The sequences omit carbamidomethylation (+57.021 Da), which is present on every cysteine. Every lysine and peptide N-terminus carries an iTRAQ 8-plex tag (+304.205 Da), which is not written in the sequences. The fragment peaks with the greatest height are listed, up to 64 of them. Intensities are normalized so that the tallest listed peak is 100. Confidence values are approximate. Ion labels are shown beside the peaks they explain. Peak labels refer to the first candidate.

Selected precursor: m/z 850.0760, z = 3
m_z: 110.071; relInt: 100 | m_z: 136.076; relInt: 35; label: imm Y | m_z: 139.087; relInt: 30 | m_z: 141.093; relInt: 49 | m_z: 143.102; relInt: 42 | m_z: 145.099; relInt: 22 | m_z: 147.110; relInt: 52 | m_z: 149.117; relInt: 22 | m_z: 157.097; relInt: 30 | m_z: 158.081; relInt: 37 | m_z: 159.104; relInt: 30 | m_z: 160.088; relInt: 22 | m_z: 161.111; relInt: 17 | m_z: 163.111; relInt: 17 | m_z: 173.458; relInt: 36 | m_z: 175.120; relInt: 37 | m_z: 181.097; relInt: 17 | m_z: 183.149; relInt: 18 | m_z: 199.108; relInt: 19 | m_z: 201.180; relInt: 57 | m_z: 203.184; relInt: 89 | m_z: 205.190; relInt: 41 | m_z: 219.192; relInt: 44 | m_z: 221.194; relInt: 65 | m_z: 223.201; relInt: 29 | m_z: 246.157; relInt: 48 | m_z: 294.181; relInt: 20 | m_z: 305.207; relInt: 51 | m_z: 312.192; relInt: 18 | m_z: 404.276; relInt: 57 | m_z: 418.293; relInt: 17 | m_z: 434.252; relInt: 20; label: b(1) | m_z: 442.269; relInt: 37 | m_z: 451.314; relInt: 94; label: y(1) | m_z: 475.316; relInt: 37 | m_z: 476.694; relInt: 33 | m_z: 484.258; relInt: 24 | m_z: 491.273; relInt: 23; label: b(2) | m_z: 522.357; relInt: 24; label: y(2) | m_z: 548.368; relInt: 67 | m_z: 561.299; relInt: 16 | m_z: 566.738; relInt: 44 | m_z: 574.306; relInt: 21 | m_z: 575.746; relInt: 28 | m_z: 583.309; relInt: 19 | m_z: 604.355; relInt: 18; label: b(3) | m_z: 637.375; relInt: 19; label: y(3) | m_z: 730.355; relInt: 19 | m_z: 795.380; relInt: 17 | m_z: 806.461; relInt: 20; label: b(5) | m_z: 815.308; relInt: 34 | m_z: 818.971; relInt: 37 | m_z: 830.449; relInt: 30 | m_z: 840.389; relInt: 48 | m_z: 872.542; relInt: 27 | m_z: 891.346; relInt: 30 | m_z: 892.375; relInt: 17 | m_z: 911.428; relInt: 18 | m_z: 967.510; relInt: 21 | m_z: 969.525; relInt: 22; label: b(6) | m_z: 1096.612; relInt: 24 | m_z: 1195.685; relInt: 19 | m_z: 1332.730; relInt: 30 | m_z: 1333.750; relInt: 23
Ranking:
#1 EGITTYFSGNCTM(ox)EDAK [high, 90%]
PTMs: oxidation on M13
Calculated monoisotopic mass: 2547.2083 Da
Error: -0.8 ppm
Backbone bonds with an ion: 8 of 16
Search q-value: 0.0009
Neutral mass: 2547.206 Da

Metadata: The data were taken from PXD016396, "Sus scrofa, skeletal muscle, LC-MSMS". Sample organism: Sus scrofa domesticus. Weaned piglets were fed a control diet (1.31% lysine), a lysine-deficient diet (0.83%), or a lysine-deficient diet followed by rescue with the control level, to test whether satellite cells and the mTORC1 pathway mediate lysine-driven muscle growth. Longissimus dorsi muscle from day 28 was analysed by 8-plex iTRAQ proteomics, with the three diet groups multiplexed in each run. The sample: run type: fraction series; strain: Duroc x Landrace x Large White crossbred; material: longissimus dorsi skeletal muscle; multiplexed diets: control (1.31% lysine), lysine deficiency (0.83% lysine), lysine rescue, pooled reference; fraction: 10. The enzyme used for digestion was trypsin. The fragmentation method was HCD, and the measurements were made on Orbitrap Fusion.